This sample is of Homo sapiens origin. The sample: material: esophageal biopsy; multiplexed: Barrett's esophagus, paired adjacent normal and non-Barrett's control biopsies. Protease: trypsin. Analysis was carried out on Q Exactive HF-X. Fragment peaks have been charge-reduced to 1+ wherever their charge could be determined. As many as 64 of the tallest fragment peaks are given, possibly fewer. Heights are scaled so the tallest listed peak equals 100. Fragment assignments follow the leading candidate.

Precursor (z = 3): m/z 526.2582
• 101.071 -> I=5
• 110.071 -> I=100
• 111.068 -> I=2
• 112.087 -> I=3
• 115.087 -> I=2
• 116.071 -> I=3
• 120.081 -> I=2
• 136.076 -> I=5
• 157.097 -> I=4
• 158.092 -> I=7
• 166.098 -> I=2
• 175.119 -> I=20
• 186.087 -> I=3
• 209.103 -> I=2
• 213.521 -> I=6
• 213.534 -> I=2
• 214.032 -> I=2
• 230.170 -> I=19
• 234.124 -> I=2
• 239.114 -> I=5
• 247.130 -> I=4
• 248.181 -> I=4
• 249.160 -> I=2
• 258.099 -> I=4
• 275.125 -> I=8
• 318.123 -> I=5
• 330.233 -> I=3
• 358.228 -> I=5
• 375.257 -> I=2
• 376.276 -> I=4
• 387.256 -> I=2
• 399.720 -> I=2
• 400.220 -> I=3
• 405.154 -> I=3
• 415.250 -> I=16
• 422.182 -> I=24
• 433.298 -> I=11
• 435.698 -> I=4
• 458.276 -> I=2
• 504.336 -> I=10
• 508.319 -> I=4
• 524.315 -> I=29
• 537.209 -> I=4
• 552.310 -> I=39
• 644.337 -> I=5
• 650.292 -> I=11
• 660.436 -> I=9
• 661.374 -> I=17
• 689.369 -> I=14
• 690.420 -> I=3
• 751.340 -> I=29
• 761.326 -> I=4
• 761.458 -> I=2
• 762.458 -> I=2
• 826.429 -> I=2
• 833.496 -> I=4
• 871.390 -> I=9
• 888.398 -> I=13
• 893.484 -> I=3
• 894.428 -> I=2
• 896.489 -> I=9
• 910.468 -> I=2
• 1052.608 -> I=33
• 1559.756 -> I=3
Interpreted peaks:
mz,ion
175.119,y(1) +R
422.182,y(3) +SC[Carbamidomethyl]
537.209,y(4) +D
650.292,y(5) +L
751.340,y(6) +T
888.398,y(7) +H
358.228,b(2) +[TMT6plex]-GA
415.250,b(3) +G
552.310,b(4) +H
689.369,b(5) +H
826.429,b(6) +H
158.092,y(1)-NH3
318.123,y(2)-NH3
405.154,y(3)-NH3
435.698,y(7)-H2O^2
330.233,a(2)
387.256,a(3)
524.315,a(4)
661.374,a(5)
239.114,internal HT
247.130,internal HH-CO
275.125,internal HH
110.071,imm. H
112.087,imm. R-NH3
230.170,intact tag
Candidate: [TMT6plex]-GAGHHHTLDSC[Carbamidomethyl]R
ID confidence: 0.99
Mods: a TMT 6/10/11-plex tag on the N-terminus and carbamidomethylation on C11; Chemical formula: C61[13C]4H102N23[15N]O20S; Matched intensity: 68%; Cleavages seen: 9 of 11; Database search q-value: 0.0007; Measured neutral mass: 1575.753 Da; Residues the ladder does not order: G1-A2, S10-C11